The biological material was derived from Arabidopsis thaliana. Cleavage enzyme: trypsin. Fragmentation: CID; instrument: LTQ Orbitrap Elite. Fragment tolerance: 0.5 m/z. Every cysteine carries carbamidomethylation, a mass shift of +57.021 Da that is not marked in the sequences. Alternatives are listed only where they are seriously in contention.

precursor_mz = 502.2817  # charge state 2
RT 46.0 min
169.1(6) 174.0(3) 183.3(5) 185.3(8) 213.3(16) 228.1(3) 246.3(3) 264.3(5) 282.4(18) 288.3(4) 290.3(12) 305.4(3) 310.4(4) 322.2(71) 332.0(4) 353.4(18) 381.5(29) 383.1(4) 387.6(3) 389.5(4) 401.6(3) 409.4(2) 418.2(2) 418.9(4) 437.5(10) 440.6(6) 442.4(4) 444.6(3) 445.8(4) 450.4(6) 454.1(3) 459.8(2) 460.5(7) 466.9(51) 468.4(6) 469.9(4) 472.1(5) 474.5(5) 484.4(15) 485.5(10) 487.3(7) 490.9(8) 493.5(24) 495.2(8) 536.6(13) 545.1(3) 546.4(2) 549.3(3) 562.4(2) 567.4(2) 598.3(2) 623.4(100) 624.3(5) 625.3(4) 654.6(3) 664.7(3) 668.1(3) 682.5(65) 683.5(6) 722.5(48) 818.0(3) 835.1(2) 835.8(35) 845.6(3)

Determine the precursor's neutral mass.
1002.549 Da, obtained as 2 × (m/z − 1.00728).

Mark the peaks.
m/z 623.4: y(5)
m/z 322.2: y(2)
m/z 682.5: b(7)
m/z 466.9: y(8) 2+
m/z 722.5: y(6)
m/z 835.8: y(7)
m/z 381.5: b(4)
m/z 493.5: parent-H2O 2+
m/z 282.4: b(3)
m/z 536.6: y(4)
m/z 437.5: y(3)
m/z 450.4: b(5)-H2O
m/z 683.5: b(7) isotope
m/z 468.4: b(5)
m/z 624.3: y(5) isotope
m/z 264.3: b(3)-H2O
m/z 305.4: y(2)-NH3
m/z 567.4: b(6)

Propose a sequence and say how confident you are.
APLVSVDFR (99%)

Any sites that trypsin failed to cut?
No missed cleavages.